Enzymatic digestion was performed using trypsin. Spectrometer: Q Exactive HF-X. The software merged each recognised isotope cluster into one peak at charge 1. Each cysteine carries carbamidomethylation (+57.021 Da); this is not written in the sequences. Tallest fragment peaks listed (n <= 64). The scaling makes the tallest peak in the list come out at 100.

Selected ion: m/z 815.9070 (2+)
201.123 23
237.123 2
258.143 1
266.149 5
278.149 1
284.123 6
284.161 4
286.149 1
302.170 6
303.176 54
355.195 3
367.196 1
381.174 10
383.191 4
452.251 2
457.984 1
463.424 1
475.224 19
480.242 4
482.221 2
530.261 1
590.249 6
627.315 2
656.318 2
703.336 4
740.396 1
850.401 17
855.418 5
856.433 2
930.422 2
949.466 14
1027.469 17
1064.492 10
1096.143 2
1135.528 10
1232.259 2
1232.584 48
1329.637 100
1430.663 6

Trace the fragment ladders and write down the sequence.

The neutral mass is 1629.799 Da for the 2+ precursor at m/z 815.9070.

y series (read from the C-terminus; start 19.018, water plus a proton):
y2 303.176: +284.158 = a gap (could be Q + R, in either order)
y4 475.224: +172.048 = a gap (could be D + G, in either order)
y5 590.249: +115.025 = D
y6 703.336: +113.087 = L/I
y7 850.401: +147.065 = F
y8 949.466: +99.065 = V
y9 1064.492: +115.026 = D
y10 1135.528: +71.036 = A
y11 1232.584: +97.056 = P
y12 1329.637: +97.053 = P
Delta mass, final y ion to intact peptide (MH+): 301.17 = an unread stretch

Starting from a proton (1.007), the b series reads from the N-terminus:
b2 201.123: +200.116 = a gap (could be L/I + S, or T + V, in either order)
b3 302.170: +101.047 = T

Result: [200.116 Da]TPPADVFLD[172.048 Da][284.158 Da], incomplete where a mass is shown. Each L may be isoleucine.

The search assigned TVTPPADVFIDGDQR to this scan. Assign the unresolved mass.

TV weighs 200.116, for the gap of 200.116.
GD weighs 172.048, for the gap of 172.048.
QR weighs 284.160, for the gap of 284.158.
Its calculated mass is 1629.800 Da, and the precursor gives 1629.799.

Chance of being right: 0.99
What each peak is: 201.123 is b2, 266.149 is int(PPA), 284.123 is int(PAD), 284.161 is b3-H2O, 286.149 is y2-NH3, 302.170 is b3, 303.176 is y2, 367.196 is int(TPPA), 381.174 is int(PPAD), 383.191 is int(PADV), 475.224 is y4, 480.242 is int(PPADV), 530.261 is int(PADVF), 590.249 is y5, 627.315 is int(PPADVF), 656.318 is y12-H2O^2, 703.336 is y6, 850.401 is y7, 949.466 is y8, 1064.492 is y9, 1135.528 is y10, 1232.584 is y11, 1329.637 is y12